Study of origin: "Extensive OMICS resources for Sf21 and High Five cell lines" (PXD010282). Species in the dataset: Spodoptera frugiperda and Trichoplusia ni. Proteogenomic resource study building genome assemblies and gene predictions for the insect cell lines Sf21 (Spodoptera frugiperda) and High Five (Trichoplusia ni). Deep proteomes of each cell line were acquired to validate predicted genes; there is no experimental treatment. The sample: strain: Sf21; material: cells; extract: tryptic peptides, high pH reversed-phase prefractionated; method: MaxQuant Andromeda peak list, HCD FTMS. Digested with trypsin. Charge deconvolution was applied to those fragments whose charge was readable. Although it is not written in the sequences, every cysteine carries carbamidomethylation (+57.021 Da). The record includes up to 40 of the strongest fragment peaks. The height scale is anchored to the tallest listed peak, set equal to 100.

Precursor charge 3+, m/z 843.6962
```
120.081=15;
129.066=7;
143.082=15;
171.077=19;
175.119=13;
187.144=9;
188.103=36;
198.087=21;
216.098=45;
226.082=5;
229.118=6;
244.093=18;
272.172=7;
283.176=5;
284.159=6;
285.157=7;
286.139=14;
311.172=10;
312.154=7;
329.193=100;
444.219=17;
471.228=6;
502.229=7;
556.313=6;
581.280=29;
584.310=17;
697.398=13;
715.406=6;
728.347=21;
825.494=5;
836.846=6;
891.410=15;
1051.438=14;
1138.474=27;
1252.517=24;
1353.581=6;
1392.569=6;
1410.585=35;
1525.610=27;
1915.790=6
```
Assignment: NTLDGLNEFDGTNSCYFHDGPR
Probability correct: 99%
PTMs: only the fixed ones
Theoretical neutral mass: 2528.0663 Da
Mass error: +0.2 ppm
Explained intensity: 76%
Precursor neutral mass: 2528.067 Da
Stretches of unproven order: N1-T2, L3-E8, G11-T12, Y16-F17
Fragment matches:
175.119	y1
272.172	y2
329.193	y3
444.219	y4
581.280	y5
891.410	y7
1051.438	y8
1138.474	y9
1252.517	y10
1410.585	y12
1525.610	y13
836.846	y14++
216.098	b2
1392.569	y12-H2O
198.087	b2-H2O
311.172	b3-H2O
312.154	b3-NH3
188.103	a2
226.082	NE-H2O internal
229.118	LD internal
244.093	NE internal
285.157	GLN internal
286.139	LDG internal
120.081	immonium F